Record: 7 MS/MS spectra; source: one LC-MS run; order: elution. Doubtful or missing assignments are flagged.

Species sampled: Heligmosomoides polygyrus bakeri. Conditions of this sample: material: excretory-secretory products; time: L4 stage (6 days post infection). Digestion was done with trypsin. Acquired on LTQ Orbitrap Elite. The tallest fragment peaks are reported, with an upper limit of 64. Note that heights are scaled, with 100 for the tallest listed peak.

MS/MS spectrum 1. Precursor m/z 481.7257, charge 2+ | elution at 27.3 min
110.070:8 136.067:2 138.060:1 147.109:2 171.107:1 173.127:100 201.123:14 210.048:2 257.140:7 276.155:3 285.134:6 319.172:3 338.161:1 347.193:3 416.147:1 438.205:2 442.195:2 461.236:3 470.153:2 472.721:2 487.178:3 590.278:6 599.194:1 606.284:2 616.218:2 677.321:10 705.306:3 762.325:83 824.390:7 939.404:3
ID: SIGDENAEK 99%
From protein: F-BAR domain-containing protein (HPBE_LOCUS9834, A0A3P7ZEG5) | Peptide ends: one end was not made by the enzyme
Peaks accounted for:
276.155 → y2
347.193 → y3
461.236 → y4
590.278 → y5
705.306 → y6
762.325 → y7
438.205 → y8(2+)
201.123 → b2
173.127 → a2
472.721 → prec-H2O(2+)

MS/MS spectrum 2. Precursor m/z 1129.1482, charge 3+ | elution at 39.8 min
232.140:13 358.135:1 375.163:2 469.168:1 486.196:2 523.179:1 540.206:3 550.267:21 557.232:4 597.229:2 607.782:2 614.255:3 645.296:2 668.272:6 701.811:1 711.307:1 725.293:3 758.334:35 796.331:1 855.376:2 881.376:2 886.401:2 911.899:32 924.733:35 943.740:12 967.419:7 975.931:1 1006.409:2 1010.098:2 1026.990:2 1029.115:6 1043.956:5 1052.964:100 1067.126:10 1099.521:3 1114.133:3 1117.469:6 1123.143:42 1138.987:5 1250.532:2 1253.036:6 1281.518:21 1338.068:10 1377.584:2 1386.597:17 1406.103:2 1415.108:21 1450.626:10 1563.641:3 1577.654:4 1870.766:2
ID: GENGQAGPP(+15.99)GPMGDPGQP(+15.99)GHP(+15.99)GMDGRP(+15.99)GAP(+15.99)GQDGR 70%
Peaks accounted for:
232.140 → y2
645.296 → y6
886.401 → y9
1099.521 → y11
550.267 → y11(2+)
607.782 → y12(2+)
701.811 → y14(2+)
758.334 → y15(2+)
855.376 → y17(2+)
911.899 → y18(2+)
975.931 → y19(2+)
1052.964 → y21(2+)
1138.987 → y23(2+)
1253.036 → y25(2+)
1338.068 → y27(2+)
1386.597 → y28(2+)
1415.108 → y29(2+)
1450.626 → y30(2+)
1029.115 → y32(3+)
1067.126 → y33(3+)
358.135 → b4
486.196 → b5
557.232 → b6
614.255 → b7
711.307 → b8
881.376 → b10
1281.518 → b14
1563.641 → b17
1870.766 → b20
1250.532 → b26(2+)
1577.654 → b33(2+)
967.419 → y19-NH3(2+)
1043.956 → y21-H2O(2+)
1377.584 → y28-H2O(2+)
1406.103 → y29-H2O(2+)
469.168 → b5-NH3
540.206 → b6-NH3
597.229 → b7-NH3
1123.143 → prec-H2O(3+)

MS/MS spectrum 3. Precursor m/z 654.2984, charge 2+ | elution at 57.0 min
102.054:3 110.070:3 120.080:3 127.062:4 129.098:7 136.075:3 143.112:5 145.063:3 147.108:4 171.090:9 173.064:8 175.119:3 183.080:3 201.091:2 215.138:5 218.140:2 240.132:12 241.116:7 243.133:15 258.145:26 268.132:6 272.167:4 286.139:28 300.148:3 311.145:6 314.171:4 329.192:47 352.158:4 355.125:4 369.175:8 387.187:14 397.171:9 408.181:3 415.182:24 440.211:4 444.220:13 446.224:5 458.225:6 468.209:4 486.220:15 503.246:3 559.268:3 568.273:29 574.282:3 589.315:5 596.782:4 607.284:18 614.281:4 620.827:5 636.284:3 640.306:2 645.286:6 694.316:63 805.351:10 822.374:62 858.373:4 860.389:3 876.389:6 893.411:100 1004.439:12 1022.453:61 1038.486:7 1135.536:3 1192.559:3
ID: N(+0.98)GLEAQSYDGPR 99%
From protein: protein disulfide-isomerase (HPBE_LOCUS18372, A0A183G8Y5)
Peaks accounted for:
175.119 → y1
329.192 → y3
444.220 → y4
607.284 → y5
694.316 → y6
822.374 → y7
893.411 → y8
1022.453 → y9
1135.536 → y10
568.273 → y10(2+)
1192.559 → y11
596.782 → y11(2+)
286.139 → b3
415.182 → b4
486.220 → b5
614.281 → b6
805.351 → y7-NH3
876.389 → y8-NH3
1004.439 → y9-H2O
559.268 → y10-H2O(2+)
268.132 → b3-H2O
397.171 → b4-H2O
468.209 → b5-H2O
145.063 → a2
258.145 → a3
387.187 → a4
458.225 → a5
645.286 → prec-H2O(2+)
215.138 → int. LE-CO
243.133 → int. LE
314.171 → int. LEA
102.054 → E immonium
136.075 → Y immonium

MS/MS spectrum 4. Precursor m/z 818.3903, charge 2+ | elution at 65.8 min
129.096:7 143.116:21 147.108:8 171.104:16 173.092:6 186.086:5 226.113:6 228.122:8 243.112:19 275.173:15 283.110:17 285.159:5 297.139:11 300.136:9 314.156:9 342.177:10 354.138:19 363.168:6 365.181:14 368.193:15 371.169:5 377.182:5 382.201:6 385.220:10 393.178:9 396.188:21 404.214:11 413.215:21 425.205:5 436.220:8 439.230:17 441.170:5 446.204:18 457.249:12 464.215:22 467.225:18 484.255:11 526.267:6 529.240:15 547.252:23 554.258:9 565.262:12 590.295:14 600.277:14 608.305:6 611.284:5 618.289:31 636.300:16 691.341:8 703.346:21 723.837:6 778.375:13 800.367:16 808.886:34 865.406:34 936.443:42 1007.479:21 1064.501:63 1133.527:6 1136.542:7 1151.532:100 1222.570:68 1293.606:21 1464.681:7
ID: GIGNAASGAASSTWEGAK as its M+1 isotope 99%
From protein: Senescence domain-containing protein (HPBE_LOCUS5590, A0A3P7XHG9)
Peaks accounted for:
275.173 → y3
404.214 → y4
590.295 → y5
691.341 → y6
778.375 → y7
865.406 → y8
936.443 → y9
1007.479 → y10
1064.501 → y11
1151.532 → y12
1222.570 → y13
1293.606 → y14
1464.681 → y16
342.177 → b4
413.215 → b5
484.255 → b6
1133.527 → y12-H2O
723.837 → y16-H2O(2+)
396.188 → b5-NH3
467.225 → b6-NH3
554.258 → b7-NH3
611.284 → b8-NH3
143.116 → a2
385.220 → a5
808.886 → prec-H2O(2+)
186.086 → int. NA

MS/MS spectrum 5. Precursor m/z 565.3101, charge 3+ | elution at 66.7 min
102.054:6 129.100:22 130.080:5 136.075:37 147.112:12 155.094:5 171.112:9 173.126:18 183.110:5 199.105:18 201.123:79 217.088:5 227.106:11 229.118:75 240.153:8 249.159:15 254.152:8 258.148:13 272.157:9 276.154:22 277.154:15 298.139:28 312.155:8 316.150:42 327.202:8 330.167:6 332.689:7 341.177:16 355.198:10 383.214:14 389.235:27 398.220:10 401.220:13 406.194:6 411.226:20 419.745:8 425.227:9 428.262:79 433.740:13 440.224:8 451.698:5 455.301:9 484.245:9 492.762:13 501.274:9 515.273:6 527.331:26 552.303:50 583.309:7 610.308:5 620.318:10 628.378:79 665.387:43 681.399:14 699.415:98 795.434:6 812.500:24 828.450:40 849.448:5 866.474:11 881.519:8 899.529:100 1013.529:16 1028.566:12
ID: no confident match

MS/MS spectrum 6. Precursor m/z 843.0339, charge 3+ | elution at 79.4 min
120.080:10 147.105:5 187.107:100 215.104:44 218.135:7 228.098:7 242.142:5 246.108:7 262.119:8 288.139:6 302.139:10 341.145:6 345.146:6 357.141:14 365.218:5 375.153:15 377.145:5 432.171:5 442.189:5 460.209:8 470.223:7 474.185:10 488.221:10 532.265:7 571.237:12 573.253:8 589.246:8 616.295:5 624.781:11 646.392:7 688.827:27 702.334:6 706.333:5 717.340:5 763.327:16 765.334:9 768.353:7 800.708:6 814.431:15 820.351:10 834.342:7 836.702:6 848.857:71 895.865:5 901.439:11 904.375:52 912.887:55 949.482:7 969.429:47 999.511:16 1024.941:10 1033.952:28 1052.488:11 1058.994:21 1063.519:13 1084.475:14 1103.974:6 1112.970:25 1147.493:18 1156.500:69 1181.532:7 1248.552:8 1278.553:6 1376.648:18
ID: DVSGTEIQGNC(+45.99)PTDNGMDETIRK as its M+1 isotope 99%
From protein: Venom allergen/ancylostoma secreted protein-like 10 (G4XWX9)
Peaks accounted for:
646.392 → y5
949.482 → y8
1063.519 → y9
532.265 → y9(2+)
1376.648 → y12
688.827 → y12(2+)
763.327 → y13(2+)
820.351 → y14(2+)
848.857 → y15(2+)
912.887 → y16(2+)
969.429 → y17(2+)
1033.952 → y18(2+)
1084.475 → y19(2+)
1156.500 → y21(2+)
215.104 → b2
302.139 → b3
460.209 → b5
589.246 → b6
702.334 → b7
904.375 → y16-NH3(2+)
1024.941 → y18-H2O(2+)
1103.974 → y20-H2O(2+)
1147.493 → y21-H2O(2+)
341.145 → b4-H2O
442.189 → b5-H2O
571.237 → b6-H2O
187.107 → a2
836.702 → prec-H2O(3+)
228.098 → int. SGT-H2O
246.108 → int. SGT
375.153 → int. SGTE

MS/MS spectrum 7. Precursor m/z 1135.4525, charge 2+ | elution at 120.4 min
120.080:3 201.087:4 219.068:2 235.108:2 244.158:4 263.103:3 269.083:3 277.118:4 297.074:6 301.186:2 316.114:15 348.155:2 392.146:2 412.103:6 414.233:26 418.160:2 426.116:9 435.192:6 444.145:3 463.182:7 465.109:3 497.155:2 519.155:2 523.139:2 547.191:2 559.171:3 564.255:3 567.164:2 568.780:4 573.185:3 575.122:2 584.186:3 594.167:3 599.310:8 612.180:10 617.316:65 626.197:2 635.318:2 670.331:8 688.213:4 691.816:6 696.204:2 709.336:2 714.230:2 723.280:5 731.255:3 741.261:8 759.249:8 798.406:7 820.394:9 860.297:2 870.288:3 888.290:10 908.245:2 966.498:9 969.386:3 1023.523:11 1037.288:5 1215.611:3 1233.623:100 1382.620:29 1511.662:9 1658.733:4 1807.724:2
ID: AEDFC(+45.99)FEC(+45.99)PP(+15.99)GPAGAAGQP(+15.99)GPK 70%
Peaks accounted for:
301.186 → y3
414.233 → y4
599.310 → y6
798.406 → y9
966.498 → y11
1023.523 → y12
1233.623 → y14
617.316 → y14(2+)
1382.620 → y15
691.816 → y15(2+)
1511.662 → y16
1658.733 → y17
1807.724 → y18
201.087 → b2
316.114 → b3
463.182 → b4
612.180 → b5
759.249 → b6
888.290 → b7
1037.288 → b8
969.386 → y19-NH3(2+)
594.167 → b5-H2O
870.288 → b7-H2O
584.186 → a5
731.255 → a6
860.297 → a7
235.108 → int. DF-CO
263.103 → int. DF
277.118 → int. FE
297.074 → int. FC(+45.99)
392.146 → int. EDF
412.103 → int. DFC(+45.99)
426.116 → int. C(+45.99)FE
559.171 → int. DFC(+45.99)F
573.185 → int. FC(+45.99)FE
120.080 → F immonium